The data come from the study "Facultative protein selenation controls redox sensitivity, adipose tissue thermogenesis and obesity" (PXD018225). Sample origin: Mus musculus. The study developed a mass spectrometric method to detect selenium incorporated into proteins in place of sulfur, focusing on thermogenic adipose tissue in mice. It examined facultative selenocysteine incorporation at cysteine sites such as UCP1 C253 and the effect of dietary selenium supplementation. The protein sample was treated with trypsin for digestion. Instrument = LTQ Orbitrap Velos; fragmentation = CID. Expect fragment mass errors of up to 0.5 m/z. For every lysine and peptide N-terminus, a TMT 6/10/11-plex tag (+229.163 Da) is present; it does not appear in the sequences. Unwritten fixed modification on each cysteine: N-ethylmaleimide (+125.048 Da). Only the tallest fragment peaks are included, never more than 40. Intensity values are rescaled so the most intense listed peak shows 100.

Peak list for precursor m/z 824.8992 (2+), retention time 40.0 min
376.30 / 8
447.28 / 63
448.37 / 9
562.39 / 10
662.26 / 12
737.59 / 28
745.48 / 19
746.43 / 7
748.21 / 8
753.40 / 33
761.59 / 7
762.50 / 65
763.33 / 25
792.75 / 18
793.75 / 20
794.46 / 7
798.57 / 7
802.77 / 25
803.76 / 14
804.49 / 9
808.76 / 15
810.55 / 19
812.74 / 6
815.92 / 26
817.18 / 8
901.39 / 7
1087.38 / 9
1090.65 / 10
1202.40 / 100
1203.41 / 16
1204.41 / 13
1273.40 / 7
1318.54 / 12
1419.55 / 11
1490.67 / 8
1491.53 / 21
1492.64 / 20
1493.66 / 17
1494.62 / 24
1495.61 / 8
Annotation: [(376.30, "y1"), (447.28, "y2"), (562.39, "y3"), (748.21, "y4"), (1090.65, "y6"), (1318.54, "y7"), (901.39, "b4"), (1087.38, "b5"), (1202.40, "b6"), (1273.40, "b7"), (815.92, "p-H2O 2+"), (448.37, "y2 13C"), (1203.41, "b6 13C")]
Matches:
1) TCCNWDAK (0.99)
Formula: C66[13C]8H111N15[15N]2O21S2 | Precursor mass error: +2.9 ppm | Measured neutral mass: 1647.784 Da